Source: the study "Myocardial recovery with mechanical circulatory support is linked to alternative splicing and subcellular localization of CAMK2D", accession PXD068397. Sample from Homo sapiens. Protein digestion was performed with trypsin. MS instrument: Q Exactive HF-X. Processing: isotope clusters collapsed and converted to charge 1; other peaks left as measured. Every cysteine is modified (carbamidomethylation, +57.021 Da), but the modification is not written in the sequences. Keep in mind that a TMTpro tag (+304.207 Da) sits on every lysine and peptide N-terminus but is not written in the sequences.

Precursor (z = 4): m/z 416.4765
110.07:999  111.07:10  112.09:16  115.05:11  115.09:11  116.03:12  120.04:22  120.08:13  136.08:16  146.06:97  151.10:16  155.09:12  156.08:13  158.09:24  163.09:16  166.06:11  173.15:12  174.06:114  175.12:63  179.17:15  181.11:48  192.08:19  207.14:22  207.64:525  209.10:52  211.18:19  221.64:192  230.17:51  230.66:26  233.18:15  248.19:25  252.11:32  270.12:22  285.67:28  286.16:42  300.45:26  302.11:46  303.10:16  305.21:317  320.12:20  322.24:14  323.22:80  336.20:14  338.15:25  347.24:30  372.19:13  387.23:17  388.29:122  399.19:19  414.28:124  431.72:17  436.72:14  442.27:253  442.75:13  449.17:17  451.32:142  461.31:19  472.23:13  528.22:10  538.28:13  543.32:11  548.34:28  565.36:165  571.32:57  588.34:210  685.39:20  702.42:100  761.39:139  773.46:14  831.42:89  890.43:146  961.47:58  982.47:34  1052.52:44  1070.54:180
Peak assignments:
451.32 → y(1) +K
565.36 → y(2) +N
702.42 → y(3) +H
773.46 → y(4) +A
387.23 → y(4)++
442.27 → b(1) +H
221.64 → b(1)++
571.32 → b(2) +E
286.16 → b(2)++
761.39 → b(3) +W(+3.99)
890.43 → b(4) +E
961.47 → b(5) +A
548.34 → y(2)-NH3
685.39 → y(3)-NH3
442.75 → y(5)-H2O++
538.28 → y(6)-NH3++
372.19 → b(3)-H2O++
436.72 → b(4)-H2O++
472.23 → b(5)-H2O++
414.28 → a(1)
543.32 → a(2)
181.11 → int(AH-CO)
209.10 → int(AH)
252.11 → int(HN)
302.11 → int(EW(+3.99)-H2O)
320.12 → int(EW(+3.99))
338.15 → int(EAH)
449.17 → int(EW(+3.99)E)
528.22 → int(W(+3.99)EAH)
110.07 → imm H
305.21 → cleaved tag
Hits:
* HEW(+3.99)EAHNK - 0.90
Modified residues: oxidation to kynurenine on W3 | Calculated monoisotopic mass: 1661.8771 Da | Explained intensity: 59% | Protein match: Spectrin beta chain, non-erythrocytic 1 (SPTBN1, Q01082) | Protein positions: 2208-2215 | Taxon: Homo sapiens | Residues the ladder does not order: none